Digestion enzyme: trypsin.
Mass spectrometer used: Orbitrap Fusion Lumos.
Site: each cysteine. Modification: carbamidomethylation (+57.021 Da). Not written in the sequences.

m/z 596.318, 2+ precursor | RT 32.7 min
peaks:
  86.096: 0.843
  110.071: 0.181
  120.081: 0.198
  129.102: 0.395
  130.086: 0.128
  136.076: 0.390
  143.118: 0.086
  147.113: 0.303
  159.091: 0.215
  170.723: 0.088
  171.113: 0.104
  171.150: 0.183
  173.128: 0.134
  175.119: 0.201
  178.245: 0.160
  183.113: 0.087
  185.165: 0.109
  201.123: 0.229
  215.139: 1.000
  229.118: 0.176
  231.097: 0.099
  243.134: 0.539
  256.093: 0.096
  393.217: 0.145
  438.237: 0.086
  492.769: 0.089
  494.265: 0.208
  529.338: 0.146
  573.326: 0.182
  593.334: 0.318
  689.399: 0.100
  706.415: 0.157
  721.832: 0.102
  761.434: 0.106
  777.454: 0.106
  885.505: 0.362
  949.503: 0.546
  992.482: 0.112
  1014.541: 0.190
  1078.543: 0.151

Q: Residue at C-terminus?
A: Lysine (K).

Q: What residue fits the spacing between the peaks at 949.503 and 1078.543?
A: The spacing of 129.040 matches glutamate (E), whose residue mass is 129.043.

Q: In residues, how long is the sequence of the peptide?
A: It contains 11 residues.

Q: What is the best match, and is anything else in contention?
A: IEGDALVTM[Oxidation]VK
Certainty: high, 99%
Not ruled out: none

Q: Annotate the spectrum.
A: imm(L/I) at 86.096 | y1-H2O at 129.102 | y1-NH3 at 130.086 | y1 at 147.113 | int(VT-CO) at 173.128 | int(VT-H2O) at 183.113 | int(VT) at 201.123 | a2 at 215.139 | b2 at 243.134 | y3 at 393.217 | y4 at 494.265 | y5-CH4SO at 529.338 | y5 at 593.334 | y6 at 706.415 | y7 at 777.454 | y9-CH4SO at 885.505 | y9 at 949.503 | y10-CH4SO at 1014.541 | y10 at 1078.543

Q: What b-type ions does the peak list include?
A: b2.

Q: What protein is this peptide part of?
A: TonB-dependent receptor (CLI71_04205, A0A2A6EGH3), residues 119 to 129; the same sequence is also encoded elsewhere (other genes: 6).

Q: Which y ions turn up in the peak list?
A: y1, y3, y4, y5, y6, y7, y9 and y10.

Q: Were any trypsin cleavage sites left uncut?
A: None were missed.